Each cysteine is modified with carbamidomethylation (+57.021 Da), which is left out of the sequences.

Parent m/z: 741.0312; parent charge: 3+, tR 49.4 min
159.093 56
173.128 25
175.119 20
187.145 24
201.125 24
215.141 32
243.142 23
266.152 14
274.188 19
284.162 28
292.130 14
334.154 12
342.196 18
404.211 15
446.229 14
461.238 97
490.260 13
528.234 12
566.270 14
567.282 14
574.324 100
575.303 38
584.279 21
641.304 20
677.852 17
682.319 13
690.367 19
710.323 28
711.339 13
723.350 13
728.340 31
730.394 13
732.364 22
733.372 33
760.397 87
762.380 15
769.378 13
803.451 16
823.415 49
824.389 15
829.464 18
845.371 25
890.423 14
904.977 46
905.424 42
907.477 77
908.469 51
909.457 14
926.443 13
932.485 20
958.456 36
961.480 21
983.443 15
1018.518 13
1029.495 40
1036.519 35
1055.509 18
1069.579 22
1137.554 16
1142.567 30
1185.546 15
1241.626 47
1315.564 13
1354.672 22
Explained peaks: y3 +NE(me)K = 404.21, y4 +G = 461.24, y5 +L = 574.32, y6 +W = 760.40, y7 +F = 907.48, y8 +E = 1036.52, y9 +T = 1137.55, b6 = 641.30, b7 +S = 728.34, b9 +PT = 926.44, b10 +G = 983.44, b12 +TT = 1185.55, b15²⁺ +EFW = 824.39, y7-NH3 = 890.42, y8-H2O = 1018.52, b7-H2O = 710.32, b12-H2O²⁺ = 584.28, imm(W) = 159.09
First choice: EGFGHLSPTGTTEFWLGNE(me)K - 65% or EGFGHLSPTGTTEFWLGNEK(me) - 20%
Too few site-determining ions to place the modification firmly.
Species: Homo sapiens

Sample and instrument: Species of origin: Homo sapiens. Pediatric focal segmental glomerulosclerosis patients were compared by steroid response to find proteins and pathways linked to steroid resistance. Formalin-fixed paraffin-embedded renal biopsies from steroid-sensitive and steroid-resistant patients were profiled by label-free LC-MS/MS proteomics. Experimental condition: material: kidney biopsy, formalin-fixed paraffin-embedded; clinical group: focal segmental glomerulosclerosis (children). Digestion enzyme: trypsin. Fragmentation by HCD; spectra measured on Q Exactive HF.